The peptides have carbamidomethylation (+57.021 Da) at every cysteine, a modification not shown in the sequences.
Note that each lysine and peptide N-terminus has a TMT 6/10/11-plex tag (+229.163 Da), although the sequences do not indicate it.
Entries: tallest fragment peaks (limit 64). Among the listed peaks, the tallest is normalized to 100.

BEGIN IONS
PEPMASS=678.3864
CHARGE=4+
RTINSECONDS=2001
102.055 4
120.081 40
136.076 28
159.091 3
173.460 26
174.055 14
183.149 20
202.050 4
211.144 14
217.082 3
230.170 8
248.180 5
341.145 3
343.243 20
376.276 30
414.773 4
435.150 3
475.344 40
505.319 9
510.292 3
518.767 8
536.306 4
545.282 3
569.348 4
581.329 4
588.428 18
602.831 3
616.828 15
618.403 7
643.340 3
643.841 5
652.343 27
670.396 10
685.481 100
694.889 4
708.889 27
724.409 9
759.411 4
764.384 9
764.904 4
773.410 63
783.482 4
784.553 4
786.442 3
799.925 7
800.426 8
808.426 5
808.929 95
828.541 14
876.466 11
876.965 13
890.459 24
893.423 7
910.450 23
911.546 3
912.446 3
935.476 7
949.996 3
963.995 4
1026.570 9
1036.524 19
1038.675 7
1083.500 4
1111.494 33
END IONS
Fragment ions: y1 376.276, y2 475.344, y3 588.428, y4 685.481, y4²⁺ 343.243, y5 784.553, b6 935.476, b7 1036.524, b7²⁺ 518.767, b9²⁺ 616.828, b10²⁺ 652.343, b11²⁺ 708.889, b12²⁺ 773.410, b13²⁺ 808.929, b14²⁺ 890.459, b15²⁺ 963.995, b10-H2O²⁺ 643.340, b13-H2O²⁺ 799.925, internal PL-CO 183.149, internal PL 211.144, internal PVALE 510.292, internal PVALEA 581.329, imm E 102.055, imm F 120.081, imm Y 136.076, intact tag 230.170, b10-H2O²⁺ M+1 643.841, b13-H2O²⁺ M+1 800.426
First choice: Q[Ammonia-loss]ISQEHTPVALEAYFVPLVK
Probability correct: 0.35
Close rivals: QISQ[Ammonia-loss]EHTPVALEAYFVPLVK - 0.35
Measured neutral mass: 2709.516 Da

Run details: Source organism: Homo sapiens. The proteins underwent trypsin digestion. Acquisition: HCD on Orbitrap Fusion.